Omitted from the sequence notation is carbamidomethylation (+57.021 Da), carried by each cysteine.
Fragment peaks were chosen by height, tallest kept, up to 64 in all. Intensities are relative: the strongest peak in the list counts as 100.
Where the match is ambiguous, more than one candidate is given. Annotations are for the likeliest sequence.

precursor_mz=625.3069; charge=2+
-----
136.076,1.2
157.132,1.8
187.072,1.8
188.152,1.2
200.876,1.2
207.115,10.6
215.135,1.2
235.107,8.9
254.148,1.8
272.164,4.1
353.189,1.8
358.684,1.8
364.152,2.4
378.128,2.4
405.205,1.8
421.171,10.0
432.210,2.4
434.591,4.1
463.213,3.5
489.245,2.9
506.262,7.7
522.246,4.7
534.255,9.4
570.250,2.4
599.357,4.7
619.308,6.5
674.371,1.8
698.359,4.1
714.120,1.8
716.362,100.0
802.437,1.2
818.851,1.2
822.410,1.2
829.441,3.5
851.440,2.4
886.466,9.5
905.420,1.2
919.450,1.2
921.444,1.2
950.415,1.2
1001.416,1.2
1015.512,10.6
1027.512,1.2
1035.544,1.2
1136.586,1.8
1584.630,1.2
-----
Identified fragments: 716.362 y6 | 207.115 a2 | 1015.512 y9 | 421.171 b4 | 886.466 y8 | 534.255 b5 | 235.107 b2 | 506.262 a5 | 619.308 y5 | 829.441 y7 | 364.152 b3 | 187.072 int(EG) | 358.684 y6^2 | 136.076 immonium Y
Shortlist:
1. AYEGIPPPYDK (99%)
Modified residues: none | Theoretical neutral mass: 1248.6027 Da | Mass error: -2.7 ppm | Matched intensity: 73% | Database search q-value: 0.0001 | Source protein: 60S ribosomal protein like (CEY00_Acc29893, A0A2R6PE52) | Location: 109-119 | Residues the ladder does not order: A1-Y2, P7-K11

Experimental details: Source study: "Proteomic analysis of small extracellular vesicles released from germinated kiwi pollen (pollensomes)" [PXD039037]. The sample analysed here came from Actinidia chinensis. The digesting enzyme was trypsin. Measurements were performed with TripleTOF 6600 as the instrument.